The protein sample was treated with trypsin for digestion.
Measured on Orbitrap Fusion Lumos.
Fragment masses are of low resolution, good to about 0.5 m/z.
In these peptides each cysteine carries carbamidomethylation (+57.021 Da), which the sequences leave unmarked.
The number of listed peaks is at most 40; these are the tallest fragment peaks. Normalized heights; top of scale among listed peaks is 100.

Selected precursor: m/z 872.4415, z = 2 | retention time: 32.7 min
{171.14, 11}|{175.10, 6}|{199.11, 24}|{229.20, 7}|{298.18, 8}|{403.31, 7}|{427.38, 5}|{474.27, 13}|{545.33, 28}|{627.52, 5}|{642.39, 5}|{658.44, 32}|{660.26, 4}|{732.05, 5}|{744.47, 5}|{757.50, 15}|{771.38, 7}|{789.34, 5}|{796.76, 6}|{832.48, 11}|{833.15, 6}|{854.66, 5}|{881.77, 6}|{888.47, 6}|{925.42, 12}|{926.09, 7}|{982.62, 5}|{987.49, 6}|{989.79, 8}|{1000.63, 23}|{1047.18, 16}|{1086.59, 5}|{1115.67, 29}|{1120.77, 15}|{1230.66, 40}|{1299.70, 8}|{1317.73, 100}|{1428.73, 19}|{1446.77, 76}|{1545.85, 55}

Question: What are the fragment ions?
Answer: 175.10 y_1 +R, 403.31 y_3 +VE, 474.27 y_4 +A, 545.33 y_5 +A, 658.44 y_6 +I, 757.50 y_7 +V, 1000.63 y_9 +EN, 1115.67 y_10 +D, 1230.66 y_11 +D, 1317.73 y_12 +S, 1446.77 y_13 +E, 1545.85 y_14 +V, 199.11 b_2 +VV, 298.18 b_3 +V, 427.38 b_4 +E, 744.47 b_7 +SDD, 987.49 b_9 +EN, 1086.59 b_10 +V, 854.66 y_8-NH3, 982.62 y_9-H2O, 1299.70 y_12-H2O, 1428.73 y_13-H2O, 171.14 a_2

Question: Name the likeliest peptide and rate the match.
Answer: {"VVVESDDENVIAAVER": "very strong, 99%"}

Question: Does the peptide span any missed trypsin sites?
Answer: None.

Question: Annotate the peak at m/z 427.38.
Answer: You are looking at b_4 at m/z 427.38, which corresponds to the first 4 residues (VVVE), charge 1+.